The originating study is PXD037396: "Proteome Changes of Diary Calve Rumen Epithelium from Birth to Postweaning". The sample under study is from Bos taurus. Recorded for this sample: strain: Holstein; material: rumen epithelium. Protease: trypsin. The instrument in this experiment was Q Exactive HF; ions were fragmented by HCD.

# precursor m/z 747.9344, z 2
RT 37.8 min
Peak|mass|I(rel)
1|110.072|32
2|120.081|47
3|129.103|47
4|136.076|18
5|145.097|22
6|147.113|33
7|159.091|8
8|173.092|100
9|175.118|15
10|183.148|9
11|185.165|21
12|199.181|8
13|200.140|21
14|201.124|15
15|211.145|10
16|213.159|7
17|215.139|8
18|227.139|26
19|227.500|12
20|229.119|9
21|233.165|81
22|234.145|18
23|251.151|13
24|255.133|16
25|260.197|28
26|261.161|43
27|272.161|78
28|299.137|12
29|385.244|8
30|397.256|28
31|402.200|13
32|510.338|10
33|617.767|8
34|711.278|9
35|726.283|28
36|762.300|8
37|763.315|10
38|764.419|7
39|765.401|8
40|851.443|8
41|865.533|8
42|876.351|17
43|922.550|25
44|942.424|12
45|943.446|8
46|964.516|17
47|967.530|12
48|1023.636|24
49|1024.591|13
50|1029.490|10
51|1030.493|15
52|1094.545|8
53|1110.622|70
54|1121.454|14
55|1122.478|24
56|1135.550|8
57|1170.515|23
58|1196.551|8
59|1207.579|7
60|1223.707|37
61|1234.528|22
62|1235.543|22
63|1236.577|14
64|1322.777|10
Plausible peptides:
* TAVLSTGNQLLHLK - 99%
Explained intensity: 41%
Bond coverage: 9 of 13
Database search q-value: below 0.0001
Order not shown by the fragments: T1-A2, S5-T6, N8-L10
Assignments:
110.072 → immonium H
129.103 → y1-H2O
145.097 → a2
147.113 → y1
173.092 → b2
260.197 → y2
272.161 → b3
385.244 → b4
397.256 → y3
510.338 → y4
865.533 → y7
922.550 → y8
967.530 → b10-H2O
1110.622 → y10
1223.707 → y11
1322.777 → y12